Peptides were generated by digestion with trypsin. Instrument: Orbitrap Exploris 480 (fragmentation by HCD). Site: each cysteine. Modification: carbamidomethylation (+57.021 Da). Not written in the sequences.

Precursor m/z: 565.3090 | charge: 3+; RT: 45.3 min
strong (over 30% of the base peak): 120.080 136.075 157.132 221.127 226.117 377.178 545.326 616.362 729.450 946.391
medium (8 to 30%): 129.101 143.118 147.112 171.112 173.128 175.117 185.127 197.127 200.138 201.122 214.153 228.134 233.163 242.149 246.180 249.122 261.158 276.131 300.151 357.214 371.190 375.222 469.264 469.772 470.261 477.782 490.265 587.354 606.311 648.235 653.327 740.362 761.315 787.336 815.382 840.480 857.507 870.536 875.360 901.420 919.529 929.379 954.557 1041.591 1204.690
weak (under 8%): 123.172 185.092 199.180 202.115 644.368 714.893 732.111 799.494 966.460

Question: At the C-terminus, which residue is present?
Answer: Lysine (K).

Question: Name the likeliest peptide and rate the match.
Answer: TFQLYSPQIAGIEVK
P(correct): 99%
Next best: -

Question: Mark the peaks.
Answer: immonium F 120.080, y1-H2O 129.101, immonium Y 136.075, internal GI-CO 143.118, y1 147.112, internal IA-CO 157.132, internal GI 171.112, internal SP 185.092, internal IA 185.127, internal QL-CO 214.153, a2 221.127, internal PQ 226.117, internal QL 242.149, y2 246.180, b2 249.122, internal FQ 276.131, y3-H2O 357.214, internal AGIE 371.190, y3 375.222, b3 377.178, y9-NH3++ 469.264, y9++ 477.782, b4 490.265, y5 545.326, y6 616.362, b5 653.327, y13-NH3++ 714.893, y7 729.450, b6 740.362, y8-NH3 840.480, y8 857.507, y9 954.557, y10 1041.591

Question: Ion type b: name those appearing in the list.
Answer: b2, b3, b4, b5 and b6.